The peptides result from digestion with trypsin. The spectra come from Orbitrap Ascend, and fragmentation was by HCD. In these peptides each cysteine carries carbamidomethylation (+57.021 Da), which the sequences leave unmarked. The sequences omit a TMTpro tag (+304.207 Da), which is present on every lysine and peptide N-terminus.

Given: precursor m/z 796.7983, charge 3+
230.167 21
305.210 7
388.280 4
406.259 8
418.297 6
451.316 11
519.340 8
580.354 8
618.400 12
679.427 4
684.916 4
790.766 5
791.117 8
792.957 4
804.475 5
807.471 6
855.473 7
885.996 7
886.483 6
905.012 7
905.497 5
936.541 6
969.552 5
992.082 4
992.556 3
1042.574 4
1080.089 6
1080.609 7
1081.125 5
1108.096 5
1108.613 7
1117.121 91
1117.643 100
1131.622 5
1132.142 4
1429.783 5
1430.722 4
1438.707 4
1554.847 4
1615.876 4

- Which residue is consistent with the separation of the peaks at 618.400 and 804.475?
  The residue mass of tryptophan (W) is 186.079, which matches the gap of 186.075.

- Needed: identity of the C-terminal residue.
  Lysine (K).

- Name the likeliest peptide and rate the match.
  1. TLVWSEKEQVEK [very strong]

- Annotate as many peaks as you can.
  618.400  b3
451.316  y1
791.117  prec-NH3^3+
406.259  b1
580.354  y2
519.340  b2
885.996  y9^2+
905.012  b10^2+
855.473  b9^2+
807.471  y4
936.541  y5
969.552  b11^2+
804.475  b4
792.957  y8^2+
992.082  y11^2+
679.427  y3
684.916  y6^2+

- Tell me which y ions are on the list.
  y1, y2, y3, y4, y5, y6, y8, y9 and y11.

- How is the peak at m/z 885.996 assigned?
  mz=885.996; ion=y9^2+; description=the last 9 residues (WSEKEQVEK), charge 2+

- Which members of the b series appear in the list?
  b1, b2, b3, b4, b9, b10 and b11.

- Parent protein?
  Leukotriene A-4 hydrolase (LTA4H, P09960, Homo sapiens), residues 219 to 230 (not unique: other genes encoding it, 1).